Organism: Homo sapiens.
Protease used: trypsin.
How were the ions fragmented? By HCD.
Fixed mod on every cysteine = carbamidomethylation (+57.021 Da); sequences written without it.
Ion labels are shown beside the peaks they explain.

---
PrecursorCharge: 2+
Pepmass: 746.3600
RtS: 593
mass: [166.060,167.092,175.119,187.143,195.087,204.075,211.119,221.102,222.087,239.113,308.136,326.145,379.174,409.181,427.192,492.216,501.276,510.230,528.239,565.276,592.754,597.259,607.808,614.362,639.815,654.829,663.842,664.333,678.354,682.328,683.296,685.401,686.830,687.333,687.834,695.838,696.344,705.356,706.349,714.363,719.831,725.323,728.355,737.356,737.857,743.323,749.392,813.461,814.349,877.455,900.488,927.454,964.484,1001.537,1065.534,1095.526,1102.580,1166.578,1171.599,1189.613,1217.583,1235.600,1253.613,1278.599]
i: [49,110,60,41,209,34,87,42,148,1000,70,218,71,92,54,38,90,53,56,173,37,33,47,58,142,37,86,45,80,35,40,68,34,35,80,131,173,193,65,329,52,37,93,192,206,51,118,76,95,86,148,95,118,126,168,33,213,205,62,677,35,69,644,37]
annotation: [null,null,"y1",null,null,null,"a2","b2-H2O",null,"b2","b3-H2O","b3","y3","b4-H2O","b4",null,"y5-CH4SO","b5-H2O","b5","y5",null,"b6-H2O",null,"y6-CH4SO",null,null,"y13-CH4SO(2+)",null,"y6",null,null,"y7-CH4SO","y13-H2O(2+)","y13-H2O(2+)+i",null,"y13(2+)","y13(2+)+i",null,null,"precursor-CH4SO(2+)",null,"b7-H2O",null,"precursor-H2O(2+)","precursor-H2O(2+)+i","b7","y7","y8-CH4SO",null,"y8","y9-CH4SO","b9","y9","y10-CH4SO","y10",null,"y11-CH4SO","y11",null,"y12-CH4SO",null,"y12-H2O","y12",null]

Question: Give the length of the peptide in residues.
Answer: It has 14 residues.

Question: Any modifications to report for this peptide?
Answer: Yes. Modification entry: oxidation on M13.

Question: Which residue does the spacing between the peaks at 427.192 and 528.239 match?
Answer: The gap is 101.047, which matches threonine (T), residue mass 101.048.

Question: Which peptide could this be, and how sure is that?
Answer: THSTTSQAISVGM[Oxidation]R, 0.99